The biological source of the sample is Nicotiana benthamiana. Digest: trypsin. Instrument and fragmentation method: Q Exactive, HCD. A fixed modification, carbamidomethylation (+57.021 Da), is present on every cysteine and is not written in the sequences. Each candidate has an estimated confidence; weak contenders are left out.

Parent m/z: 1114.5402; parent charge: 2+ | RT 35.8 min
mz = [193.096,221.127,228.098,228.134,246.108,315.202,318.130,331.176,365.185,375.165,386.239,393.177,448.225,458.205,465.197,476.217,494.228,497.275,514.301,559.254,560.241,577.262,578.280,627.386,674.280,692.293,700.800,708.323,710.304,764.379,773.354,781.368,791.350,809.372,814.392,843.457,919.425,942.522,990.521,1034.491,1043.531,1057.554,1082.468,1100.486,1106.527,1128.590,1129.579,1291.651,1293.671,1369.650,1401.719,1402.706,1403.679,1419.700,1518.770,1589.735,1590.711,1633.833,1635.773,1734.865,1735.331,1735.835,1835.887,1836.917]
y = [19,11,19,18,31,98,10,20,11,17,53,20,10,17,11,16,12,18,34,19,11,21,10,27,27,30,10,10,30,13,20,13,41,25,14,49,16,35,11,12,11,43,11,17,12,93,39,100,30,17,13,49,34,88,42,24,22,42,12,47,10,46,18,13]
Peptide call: SGTFTTDVQYADVSELQAPAK
Certainty: 99%
Modified residues: none
Elemental formula: C97H150N24O36
Monoisotopic mass: 2227.0645 Da
Precursor error: +0.6 ppm
Matched intensity: 71%
Backbone bonds with an ion: 15 of 20
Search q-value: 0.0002
Order not shown by the fragments: S1-T3, S14-E15, P19-K21
What each peak is:
315.20  y3 +PAK
386.24  y4 +A
514.30  y5 +Q
627.39  y6 +L
843.46  y8 +SE
942.52  y9 +V
1057.55  y10 +D
1128.59  y11 +A
1291.65  y12 +Y
1419.70  y13 +Q
1518.77  y14 +V
1633.83  y15 +D
1734.87  y16 +T
1835.89  y17 +T
246.11  b3 +SGT
393.18  b4 +F
494.23  b5 +T
710.30  b7 +TD
809.37  b8 +V
1100.49  b10 +QY
497.28  y5-NH3
1401.72  y13-H2O
1402.71  y13-NH3
228.10  b3-H2O
375.17  b4-H2O
476.22  b5-H2O
577.26  b6-H2O
692.29  b7-H2O
791.35  b8-H2O
919.43  b9-H2O
1082.47  b10-H2O
365.19  a4
781.37  a8
228.13  VQ internal
318.13  TTD internal
465.20  FTTD internal